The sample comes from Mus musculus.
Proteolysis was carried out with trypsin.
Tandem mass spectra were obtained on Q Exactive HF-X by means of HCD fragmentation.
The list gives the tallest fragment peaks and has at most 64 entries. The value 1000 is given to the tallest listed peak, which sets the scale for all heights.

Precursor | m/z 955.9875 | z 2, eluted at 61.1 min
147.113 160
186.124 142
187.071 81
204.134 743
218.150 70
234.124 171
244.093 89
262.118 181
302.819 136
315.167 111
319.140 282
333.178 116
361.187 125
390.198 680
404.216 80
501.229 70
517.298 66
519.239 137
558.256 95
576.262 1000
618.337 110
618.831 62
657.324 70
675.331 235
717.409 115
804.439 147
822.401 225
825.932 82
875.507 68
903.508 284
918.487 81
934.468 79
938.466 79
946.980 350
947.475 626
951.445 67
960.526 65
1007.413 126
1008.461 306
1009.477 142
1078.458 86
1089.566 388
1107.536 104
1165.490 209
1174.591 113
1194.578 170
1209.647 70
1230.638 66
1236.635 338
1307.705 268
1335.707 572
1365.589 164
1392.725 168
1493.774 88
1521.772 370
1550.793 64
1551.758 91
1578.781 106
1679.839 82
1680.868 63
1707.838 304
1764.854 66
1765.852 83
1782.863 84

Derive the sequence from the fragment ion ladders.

The precursor at m/z 955.9875, charge 2+, has a neutral mass of 1909.960 Da.

y ions: C-terminus first, starting mass water plus a proton (19.018):
y1 147.113: +128.095 = K
y2 204.134: +57.021 = G
y3 333.178: +129.044 = E
y4 390.198: +57.020 = G
y5 519.239: +129.041 = E
y6 576.262: +57.023 = G
y7 675.331: +99.069 = V
y8 822.401: +147.070 = F
y9 951.445: +129.044 = E
y10 1008.461: +57.016 = G
y11 1107.536: +99.075 = V
y12 1194.578: +87.042 = S
y? 1550.793: +356.215 = a stretch that the mass alone does not identify
Subtract the last y ion from the whole peptide (MH+): 360.17 = a stretch that the mass alone does not identify

b series | from N-terminus | start H+ (1.007):
b2 262.118: +261.111 = tentatively F + N, order unknown
b3 361.187: +99.069 = V
b5 618.337: +257.150 = tentatively E + K, or R + T, order unknown
b6 717.409: +99.072 = V
b7 804.439: +87.030 = S
b8 903.508: +99.069 = V
b9 960.526: +57.018 = G
b10 1089.566: +129.040 = E
b11 1236.635: +147.069 = F
b12 1335.707: +99.072 = V
b13 1392.725: +57.018 = G
b14 1521.772: +129.047 = E
b15 1578.781: +57.009 = G
b16 1707.838: +129.057 = E
b17 1764.854: +57.016 = G
The whole peptide (MH+ - H2O) lies 128.10 above the last b ion, matching K

Result: <261.111>V<257.150>VSVGEFVGEGEGK, incomplete where a mass is shown.

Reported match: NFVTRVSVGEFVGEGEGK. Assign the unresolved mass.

NF weighs 261.111, for the gap of 261.111.
TR weighs 257.149, for the gap of 257.150.
The whole peptide comes to 1909.953 Da, against 1909.960 measured.

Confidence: almost certain, 99%
Fragment matches: y1 at 147.113, y2-H2O at 186.124, int. GE at 187.071, y2 at 204.134, a2 at 234.124, int. GEG at 244.093, b2 at 262.118, y3-H2O at 315.167, y3 at 333.178, b3 at 361.187, y4 at 390.198, y5-H2O at 501.229, y5 at 519.239, y6-H2O at 558.256, y6 at 576.262, b5 at 618.337, b11^2 at 618.831, y7-H2O at 657.324, y7 at 675.331, b6 at 717.409, b7 at 804.439, y8 at 822.401, a8 at 875.507, b8 at 903.508, prec-H2O^2 at 946.980, prec-NH3^2 at 947.475, y9 at 951.445, b9 at 960.526, y10 at 1008.461, b10 at 1089.566, y11 at 1107.536, y12 at 1194.578, b11 at 1236.635, a12 at 1307.705, b12 at 1335.707, b13 at 1392.725, a14 at 1493.774, b14 at 1521.772, y15 at 1550.793, b15 at 1578.781, a16 at 1679.839, b16 at 1707.838, b17 at 1764.854, b17 iso1 at 1765.852